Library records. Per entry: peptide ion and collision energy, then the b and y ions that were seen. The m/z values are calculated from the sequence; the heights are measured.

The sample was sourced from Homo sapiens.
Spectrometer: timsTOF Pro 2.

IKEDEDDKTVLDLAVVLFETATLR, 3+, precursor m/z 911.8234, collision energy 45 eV
371.229	67	b3
561.336	32	y5
690.378	39	y6
701.341	48	b12^2+
757.883	37	b13^2+
793.401	90	b14^2+
837.446	100	y7
842.936	49	b15^2+
845.352	41	b7
892.470	49	b16^2+
950.531	31	y8
1022.546	56	b18^2+
1049.599	14	y9
1173.563	25	b10
1219.704	32	y11
1401.674	38	b12

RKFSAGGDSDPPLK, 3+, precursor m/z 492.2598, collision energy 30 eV
260.197	7	y2
285.203	5	b2
357.250	19	y3
386.198	5	y7^2+
414.709	7	y8^2+
432.272	42	b3
454.302	100	y4
519.304	74	b4
569.329	9	y5
590.341	25	b5
647.362	11	b6
656.361	20	y6
704.384	12	b7
771.388	14	y7
819.411	9	b8
828.410	24	y8
885.431	39	y9
956.468	6	y10
1021.470	5	b10
1043.500	10	y11

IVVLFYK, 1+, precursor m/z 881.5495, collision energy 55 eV
213.160	35	b2
310.176	33	y2
312.228	67	b3
425.312	69	b4
457.245	100	y3
570.329	61	y4
572.381	37	b5
669.397	65	y5
735.444	18	b6
768.465	69	y6

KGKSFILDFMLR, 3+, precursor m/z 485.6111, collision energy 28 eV
314.219	22	b3
331.205	22	b6^2+
401.251	17	b4
419.243	66	y3
445.261	18	b8^2+
518.795	27	b9^2+
548.319	46	b5
566.312	31	y4
661.403	83	b6
681.339	100	y5
774.487	19	b7
794.423	89	y6
889.514	36	b8
907.507	41	y7
1036.583	17	b9

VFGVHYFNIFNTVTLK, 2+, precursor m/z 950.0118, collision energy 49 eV
247.144	52	b2
403.234	58	b4
460.313	39	y4
540.293	58	b5
675.404	61	y6
703.356	49	b6
822.472	100	y7
850.425	24	b7
935.556	82	y8
964.468	41	b8
1049.599	47	y9
1077.552	39	b9
1196.667	30	y10
1224.620	45	b10
1359.731	23	y11
1439.711	24	b12
1496.790	23	y12
1538.779	47	b13
1595.858	55	y13
1639.827	14	b14

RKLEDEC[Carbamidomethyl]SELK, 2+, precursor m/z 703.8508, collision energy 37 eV
260.197	62	y2
389.239	59	y3
398.287	54	b3
476.271	67	y4
527.330	49	b4
636.302	40	y5
642.357	100	b5
765.345	90	y6
771.400	81	b6
880.372	50	y7
931.430	66	b7
1009.414	31	y8
1018.462	93	b8
1122.498	23	y9
1147.505	36	b9
1260.589	19	b10

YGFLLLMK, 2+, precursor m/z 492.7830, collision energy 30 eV
278.153	50	y2
368.160	32	b3
391.237	37	y3
481.245	28	b4
504.321	62	y4
594.329	16	b5
617.405	54	y5
707.413	55	b6
764.474	62	y6
821.495	100	y7

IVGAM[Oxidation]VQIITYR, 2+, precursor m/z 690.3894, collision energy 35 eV
439.230	92	y3
488.254	67	b5
552.314	95	y4
587.322	75	b6
665.398	75	y5
715.381	62	b7
793.457	77	y6
828.465	80	b8
892.525	58	y7
1039.560	75	y8
1110.598	37	y9
1167.619	24	y10
1266.688	100	y11

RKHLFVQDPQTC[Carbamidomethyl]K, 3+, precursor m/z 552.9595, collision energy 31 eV
211.635	40	b3^2+
268.177	36	b4^2+
341.711	51	b5^2+
391.245	61	b6^2+
408.191	33	y3
422.262	79	b3
438.698	8	y7^2+
455.275	23	b7^2+
488.232	55	y8^2+
512.788	31	b8^2+
535.346	77	b4
536.250	4	y4
625.344	31	b10^2+
633.302	100	y5
675.867	21	b11^2+
682.415	38	b5
748.329	28	y6
781.483	35	b6
876.388	32	y7
909.542	25	b7
975.456	60	y8
1024.569	20	b8
1122.525	92	y9
1235.609	12	y10

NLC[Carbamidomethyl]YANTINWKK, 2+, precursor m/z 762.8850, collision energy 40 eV
388.165	100	b3
461.287	15	y3
551.228	68	b4
575.330	67	y4
622.265	18	b5
688.414	35	y5
789.462	46	y6
837.356	58	b7
903.505	90	y7
974.542	58	y8
1137.605	40	y9
1297.636	40	y10

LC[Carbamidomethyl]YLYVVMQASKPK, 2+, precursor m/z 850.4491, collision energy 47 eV
244.166	50	y2
274.122	42	b2
372.261	72	y3
437.185	53	b3
459.293	49	y4
530.330	30	y5
550.269	41	b4
658.388	16	y6
713.333	28	b5
789.429	34	y7
888.497	26	y8
911.470	24	b7
987.566	31	y9
1042.510	27	b8
1150.629	100	y10
1263.713	26	y11
1426.776	38	y12

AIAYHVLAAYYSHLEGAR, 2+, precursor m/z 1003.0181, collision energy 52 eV
303.178	26	y3
419.229	56	b4
545.304	33	y5
556.288	53	b5
655.356	56	b6
682.363	100	y6
768.440	75	b7
839.477	49	b8
910.515	95	b9
932.458	33	y8
1095.522	33	y9
1166.559	41	y10
1237.596	64	y11
1350.680	53	y12
1449.749	37	y13
1460.732	40	b13
1573.816	38	b14
1586.807	7	y14